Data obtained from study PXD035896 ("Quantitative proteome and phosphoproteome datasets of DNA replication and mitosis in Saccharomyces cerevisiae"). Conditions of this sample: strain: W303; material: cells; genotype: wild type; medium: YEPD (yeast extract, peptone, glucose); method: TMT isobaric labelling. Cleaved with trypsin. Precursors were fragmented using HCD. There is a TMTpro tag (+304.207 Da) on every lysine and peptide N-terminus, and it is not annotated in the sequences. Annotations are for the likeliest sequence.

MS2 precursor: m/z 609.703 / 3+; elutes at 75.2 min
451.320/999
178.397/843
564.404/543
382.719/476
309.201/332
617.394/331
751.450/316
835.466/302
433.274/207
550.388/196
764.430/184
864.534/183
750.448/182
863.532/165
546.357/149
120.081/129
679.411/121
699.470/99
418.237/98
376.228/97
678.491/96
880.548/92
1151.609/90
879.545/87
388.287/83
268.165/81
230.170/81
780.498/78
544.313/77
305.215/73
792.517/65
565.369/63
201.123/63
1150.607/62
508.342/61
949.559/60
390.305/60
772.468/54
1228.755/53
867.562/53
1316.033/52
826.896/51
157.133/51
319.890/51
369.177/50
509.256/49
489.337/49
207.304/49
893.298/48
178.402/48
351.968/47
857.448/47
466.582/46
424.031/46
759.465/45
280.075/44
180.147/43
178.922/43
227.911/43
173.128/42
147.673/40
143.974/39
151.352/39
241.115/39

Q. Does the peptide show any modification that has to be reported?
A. Yes; oxidation on M4.

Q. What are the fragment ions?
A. y1 +K (451.32); y2 +L (564.40); y4 +DI (792.52); y5 +S (879.55); b1 +Q (433.27); b2 +I (546.36); b3 +A (617.39); b4 +M[+15.9949] (764.43); b5 +A (835.47); b8 +LSD (1150.61); cleaved tag (305.22); y5 iso1 (880.55)

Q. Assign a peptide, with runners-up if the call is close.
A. QIAM[+15.9949]ALSDILK (99%)